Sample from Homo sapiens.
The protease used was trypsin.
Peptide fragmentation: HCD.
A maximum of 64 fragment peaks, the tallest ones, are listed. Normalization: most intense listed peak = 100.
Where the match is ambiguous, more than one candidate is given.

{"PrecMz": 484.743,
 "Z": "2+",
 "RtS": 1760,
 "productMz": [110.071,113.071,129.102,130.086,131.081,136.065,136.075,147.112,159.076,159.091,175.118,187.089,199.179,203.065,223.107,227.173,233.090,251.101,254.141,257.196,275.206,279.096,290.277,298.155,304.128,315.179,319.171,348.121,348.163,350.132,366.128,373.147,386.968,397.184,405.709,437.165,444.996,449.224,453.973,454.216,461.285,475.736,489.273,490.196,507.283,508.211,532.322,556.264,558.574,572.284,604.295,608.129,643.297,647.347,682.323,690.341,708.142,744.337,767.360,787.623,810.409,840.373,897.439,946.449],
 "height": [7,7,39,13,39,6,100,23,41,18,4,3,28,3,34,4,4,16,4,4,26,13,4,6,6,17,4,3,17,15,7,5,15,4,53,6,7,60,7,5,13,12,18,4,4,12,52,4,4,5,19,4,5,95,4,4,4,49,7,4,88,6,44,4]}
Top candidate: ASYDAWKK [99%]
Modifications: none
Cleavages seen: 7 of 7
Neutral mass: 967.471 Da
What each peak is: 129.102: y1-H2O | 130.086: y1-NH3 | 131.081: a2 | 136.075: imm(Y) | 147.112: y1 | 159.076: b2 | 159.091: imm(W) | 223.107: internal SY-CO | 233.090: internal SY-H2O | 251.101: internal SY | 257.196: y2-H2O | 275.206: y2 | 279.096: internal YD | 304.128: b3-H2O | 315.179: internal WK | 350.132: internal YDA | 366.128: internal SYD | 373.147: internal DAW | 405.709: y6++ | 437.165: b4 | 449.224: y7++ | 461.285: y3 | 475.736: precursor-H2O++ | 490.196: b5-H2O | 532.322: y4 | 647.347: y5 | 810.409: y6 | 897.439: y7